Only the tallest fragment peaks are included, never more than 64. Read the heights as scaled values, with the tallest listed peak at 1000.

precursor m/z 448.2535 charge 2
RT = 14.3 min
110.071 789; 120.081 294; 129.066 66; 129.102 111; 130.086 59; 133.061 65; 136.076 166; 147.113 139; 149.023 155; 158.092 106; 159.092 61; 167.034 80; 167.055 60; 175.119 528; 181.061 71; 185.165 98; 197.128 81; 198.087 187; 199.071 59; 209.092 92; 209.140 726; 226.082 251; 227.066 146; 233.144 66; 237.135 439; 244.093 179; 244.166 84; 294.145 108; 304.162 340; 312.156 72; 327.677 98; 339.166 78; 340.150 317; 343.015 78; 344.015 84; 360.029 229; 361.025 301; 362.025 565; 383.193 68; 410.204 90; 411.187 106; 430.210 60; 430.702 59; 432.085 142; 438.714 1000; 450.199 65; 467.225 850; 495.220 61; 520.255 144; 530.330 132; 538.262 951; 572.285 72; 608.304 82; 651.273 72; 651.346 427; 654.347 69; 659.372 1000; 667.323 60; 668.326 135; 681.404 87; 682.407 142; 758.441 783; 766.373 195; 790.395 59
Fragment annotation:
175.119: y1
530.330: y4
659.372: y5
758.441: y6
237.135: b2
495.220: b4
608.304: b5
158.092: y1-17
209.140: a2
467.225: a4
110.071: immonium H
Proposed sequence: HVEELLR
Probability: 0.99
Runners-up: nothing close
PTMs: none | Molecular formula: C39H66N12O12 | Monoisotopic mass: 894.4923 Da | Explained intensity: 38% | Observed mass: 894.492 Da | Order not shown by the fragments: none

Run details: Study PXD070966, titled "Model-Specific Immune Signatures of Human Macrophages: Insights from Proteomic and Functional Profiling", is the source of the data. Sampled organism(s): Homo sapiens. Sample details: material: PBMC-derived macrophages; treatment: untreated; time: 48 h; medium: RPMI-1640 with 5% human serum and M-CSF. Proteins were cut into peptides with trypsin. Acquisition details: instrument Orbitrap Exploris 480, fragmentation HCD.